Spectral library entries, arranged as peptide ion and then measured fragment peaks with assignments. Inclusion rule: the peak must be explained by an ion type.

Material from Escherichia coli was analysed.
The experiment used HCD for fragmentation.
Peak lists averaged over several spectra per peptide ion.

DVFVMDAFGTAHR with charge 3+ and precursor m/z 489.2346
1) 187.107 [100] "a2"
2) 120.081 [81] "immonium F"
3) 541.284 [29] "y5"
4) 874.415 [22] "y8"
5) 1005.455 [21] "y9"
6) 215.102 [21] "b2"
7) 688.351 [18] "y6"
8) 759.387 [18] "y7"
9) 175.119 [15] "y1"
10) 247.074 [11] "internal-MD"
11) 318.111 [11] "internal-MDA"
12) 104.053 [10] "immonium M"
13) 203.121 [10] "internal-VM-CO"
14) 503.232 [8] "y9++"
15) 110.072 [7] "immonium H"
16) 362.170 [6] "b3"
17) 312.177 [5] "y2"
18) 191.117 [5] "internal-AF-CO"
19) 383.215 [5] "y3"
20) 484.262 [5] "y4"
21) 346.142 [4] "internal-VMD"
22) 380.198 [4] "y7++"
23) 344.680 [3] "y6++"
24) 437.711 [3] "y8++"
25) 187.073 [3] "internal-DA"
26) 219.080 [3] "internal-MD-CO"
27) 231.116 [3] "internal-VM"
28) 219.113 [2] "internal-AF"
29) 334.138 [2] "internal-DAF"
30) 552.764 [2] "y10++"
31) 159.076 [2] "internal-GT"
Probability correct: 99%